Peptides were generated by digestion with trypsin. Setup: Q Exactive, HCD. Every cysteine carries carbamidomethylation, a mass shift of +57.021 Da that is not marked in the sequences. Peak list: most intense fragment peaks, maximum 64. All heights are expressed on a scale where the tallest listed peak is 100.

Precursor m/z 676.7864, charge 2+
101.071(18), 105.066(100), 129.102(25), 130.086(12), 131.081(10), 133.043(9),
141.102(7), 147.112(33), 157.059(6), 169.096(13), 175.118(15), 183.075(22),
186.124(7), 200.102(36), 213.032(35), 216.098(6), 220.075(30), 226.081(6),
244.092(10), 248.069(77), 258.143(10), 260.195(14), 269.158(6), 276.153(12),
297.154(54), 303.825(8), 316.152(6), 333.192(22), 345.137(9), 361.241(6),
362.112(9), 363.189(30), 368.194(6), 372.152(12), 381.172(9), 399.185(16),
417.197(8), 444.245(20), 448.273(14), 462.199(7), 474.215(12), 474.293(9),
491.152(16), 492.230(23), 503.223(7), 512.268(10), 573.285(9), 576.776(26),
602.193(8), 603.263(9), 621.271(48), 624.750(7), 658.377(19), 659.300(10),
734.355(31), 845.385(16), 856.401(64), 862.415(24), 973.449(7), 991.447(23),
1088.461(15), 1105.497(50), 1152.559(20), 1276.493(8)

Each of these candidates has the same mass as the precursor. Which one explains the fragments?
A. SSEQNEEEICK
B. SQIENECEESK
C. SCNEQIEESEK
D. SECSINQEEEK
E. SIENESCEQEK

C = SCNEQIEESEK.

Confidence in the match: confident, 99%
Fragment matches:
y1 +K 147.112
y2 +E 276.153
y3 +S 363.189
y4 +E 492.230
y5 +E 621.271
y6 +I 734.355
y7 +Q 862.415
y8 +E 991.447
y9 +N 1105.497
b2 +SC 248.069
b3 +N 362.112
b4 +E 491.152
y1-18 129.102
y1-17 130.086
y2-18 258.143
y4-18 474.215
y5-18 603.263
y7-17 845.385
y8-18 973.449
y9-17 1088.461
y10-17(2+) 624.750
b5-17 602.193
a2 220.075
internal NE-28 216.098
internal NE-18 226.081
internal NE 244.092
internal NEQ 372.152
imm Q 101.071
imm C(cam) 133.043